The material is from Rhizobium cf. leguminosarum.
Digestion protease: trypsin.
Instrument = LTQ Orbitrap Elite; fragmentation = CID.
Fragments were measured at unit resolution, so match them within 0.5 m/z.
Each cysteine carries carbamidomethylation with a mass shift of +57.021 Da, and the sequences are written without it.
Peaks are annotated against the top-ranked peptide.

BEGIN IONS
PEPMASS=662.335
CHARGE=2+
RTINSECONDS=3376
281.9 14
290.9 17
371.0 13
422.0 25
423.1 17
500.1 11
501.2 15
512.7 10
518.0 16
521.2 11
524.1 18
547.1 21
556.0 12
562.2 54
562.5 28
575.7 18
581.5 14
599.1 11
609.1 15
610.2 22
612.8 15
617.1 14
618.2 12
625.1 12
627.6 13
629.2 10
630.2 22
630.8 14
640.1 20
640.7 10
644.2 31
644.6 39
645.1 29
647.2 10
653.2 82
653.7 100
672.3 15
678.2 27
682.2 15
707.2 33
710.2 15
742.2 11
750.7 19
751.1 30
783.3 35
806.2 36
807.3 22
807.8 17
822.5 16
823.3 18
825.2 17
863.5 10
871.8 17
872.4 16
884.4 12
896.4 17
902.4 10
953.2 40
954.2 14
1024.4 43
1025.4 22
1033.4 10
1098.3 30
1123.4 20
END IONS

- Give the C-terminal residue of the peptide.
  K, that is, lysine.

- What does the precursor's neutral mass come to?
  Evaluating 2 × (m/z − 1.00728) gives 1322.655 Da.

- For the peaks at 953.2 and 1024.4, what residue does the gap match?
  The observed gap, 71.2, agrees with the residue mass of alanine (A), 71.0.

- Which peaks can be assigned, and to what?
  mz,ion
290.9,y3
371.0,b4
422.0,y4
500.1,b5-H2O
512.7,y10++
518.0,b5
521.2,y5
562.2,y11++
599.1,b6-H2O
612.8,y12++
617.1,b6
653.2,parent-H2O++
707.2,y7
806.2,y8
807.3,y8 M+1
902.4,b9
953.2,y9
954.2,y9 M+1
1024.4,y10
1025.4,y10 M+1
1033.4,b10
1123.4,y11

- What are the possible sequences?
  VTVAM[Oxidation]VDAVMSGK
Assignment confidence: firm